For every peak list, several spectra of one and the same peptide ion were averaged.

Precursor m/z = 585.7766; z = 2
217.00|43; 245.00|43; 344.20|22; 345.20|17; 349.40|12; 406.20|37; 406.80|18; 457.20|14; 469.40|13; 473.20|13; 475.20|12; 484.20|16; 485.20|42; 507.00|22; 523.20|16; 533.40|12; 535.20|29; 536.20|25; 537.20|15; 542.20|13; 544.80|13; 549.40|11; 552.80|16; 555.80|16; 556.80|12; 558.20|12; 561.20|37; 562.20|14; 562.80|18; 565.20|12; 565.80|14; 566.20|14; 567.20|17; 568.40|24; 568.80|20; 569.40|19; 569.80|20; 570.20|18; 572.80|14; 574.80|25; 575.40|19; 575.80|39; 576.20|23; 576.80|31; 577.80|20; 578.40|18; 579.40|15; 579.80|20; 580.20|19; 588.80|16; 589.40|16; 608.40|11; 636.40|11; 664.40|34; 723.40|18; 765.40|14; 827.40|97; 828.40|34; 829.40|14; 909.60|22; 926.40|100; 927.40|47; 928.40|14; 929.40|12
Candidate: MIVYEEGSSR
Chance of being right: 99%
Chemical formula: C49H79N13O18S
Calculated monoisotopic mass: 1169.5387 Da
Intensity explained: 35%
Assignments:
a2	217.00
b2	245.00
b3	344.20
y4	406.20
y5	535.20
b5	636.40
y6	664.40
b6	765.40
y7	827.40
y7 iso1	828.40
y8	926.40
y8 iso1	927.40

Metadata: Material from Danio rerio was analysed. The technique used to fragment the peptides was CID. Fragment masses are of low resolution, good to about 0.5 m/z.